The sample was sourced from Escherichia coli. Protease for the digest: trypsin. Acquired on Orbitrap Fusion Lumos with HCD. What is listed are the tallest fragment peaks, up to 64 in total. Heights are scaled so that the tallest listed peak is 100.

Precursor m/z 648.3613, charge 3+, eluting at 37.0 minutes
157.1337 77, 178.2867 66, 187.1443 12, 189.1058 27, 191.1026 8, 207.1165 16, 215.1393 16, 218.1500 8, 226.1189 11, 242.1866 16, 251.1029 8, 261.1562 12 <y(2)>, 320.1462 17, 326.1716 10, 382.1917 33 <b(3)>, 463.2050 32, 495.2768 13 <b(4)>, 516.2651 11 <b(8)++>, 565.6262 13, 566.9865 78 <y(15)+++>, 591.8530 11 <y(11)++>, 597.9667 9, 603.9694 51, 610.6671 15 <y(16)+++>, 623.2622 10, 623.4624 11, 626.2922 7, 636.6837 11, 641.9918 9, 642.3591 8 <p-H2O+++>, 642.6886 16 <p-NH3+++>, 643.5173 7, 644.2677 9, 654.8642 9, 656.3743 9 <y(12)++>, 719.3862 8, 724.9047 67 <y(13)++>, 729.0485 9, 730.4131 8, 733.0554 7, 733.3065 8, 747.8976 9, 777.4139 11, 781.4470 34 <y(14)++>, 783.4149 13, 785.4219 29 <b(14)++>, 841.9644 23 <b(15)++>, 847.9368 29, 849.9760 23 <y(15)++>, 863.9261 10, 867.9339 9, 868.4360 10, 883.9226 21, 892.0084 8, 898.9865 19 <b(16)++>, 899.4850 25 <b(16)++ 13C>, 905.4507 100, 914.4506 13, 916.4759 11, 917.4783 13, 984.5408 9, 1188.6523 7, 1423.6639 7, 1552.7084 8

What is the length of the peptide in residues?
Its length is 17 residues.

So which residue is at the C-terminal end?
Lysine (K).

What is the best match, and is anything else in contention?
{"LMHIHENRPGVLTALNK": 0.99}